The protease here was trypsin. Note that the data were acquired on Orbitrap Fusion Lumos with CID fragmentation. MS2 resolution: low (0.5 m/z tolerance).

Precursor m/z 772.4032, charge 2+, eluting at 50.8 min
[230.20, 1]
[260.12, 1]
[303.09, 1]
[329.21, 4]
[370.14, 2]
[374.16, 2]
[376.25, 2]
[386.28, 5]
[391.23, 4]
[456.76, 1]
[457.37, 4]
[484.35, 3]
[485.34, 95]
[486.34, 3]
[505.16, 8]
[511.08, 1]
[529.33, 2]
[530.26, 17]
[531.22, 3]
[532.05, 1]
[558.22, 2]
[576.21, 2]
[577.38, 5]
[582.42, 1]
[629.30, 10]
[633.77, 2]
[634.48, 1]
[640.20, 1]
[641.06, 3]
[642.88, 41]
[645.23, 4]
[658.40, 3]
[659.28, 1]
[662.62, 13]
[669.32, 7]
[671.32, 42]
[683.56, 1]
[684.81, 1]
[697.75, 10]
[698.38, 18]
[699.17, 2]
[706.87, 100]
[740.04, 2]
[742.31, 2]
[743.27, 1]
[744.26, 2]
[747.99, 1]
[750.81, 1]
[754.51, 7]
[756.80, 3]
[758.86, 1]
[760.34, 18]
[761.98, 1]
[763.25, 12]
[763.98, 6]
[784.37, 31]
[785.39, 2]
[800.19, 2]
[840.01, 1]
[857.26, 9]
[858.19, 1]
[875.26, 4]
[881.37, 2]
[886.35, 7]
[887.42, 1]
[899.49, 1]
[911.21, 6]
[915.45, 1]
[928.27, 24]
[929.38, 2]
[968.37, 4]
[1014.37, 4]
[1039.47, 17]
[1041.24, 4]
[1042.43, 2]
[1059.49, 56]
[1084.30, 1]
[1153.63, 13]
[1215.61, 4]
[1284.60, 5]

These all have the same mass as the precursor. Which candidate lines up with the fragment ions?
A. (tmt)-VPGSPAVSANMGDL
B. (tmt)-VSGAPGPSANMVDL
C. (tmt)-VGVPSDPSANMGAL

Best fit: C
Matched b and y ion counts: 3 for A, 5 for B and 19 for C.

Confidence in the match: 99%
Peak annotations: y_4 = 391.23, y_5 = 505.16, y_8 = 760.34, y_9 = 875.26, y_11 = 1059.49, y_13 = 1215.61, b_1 = 329.21, b_2 = 386.28, b_3 = 485.34, b_5 = 669.32, b_6 = 784.37, b_8 = 968.37, b_9 = 1039.47, b_10 = 1153.63, b_11 = 1284.60, y_4-17 = 374.16, y_6-18 = 558.22, y_7-18 = 645.23, y_9-18 = 857.26, a_3 = 457.37, p-18(2+) = 763.25, b_3 isotope = 486.34, b_6 isotope = 785.39, y_9-18 isotope = 858.19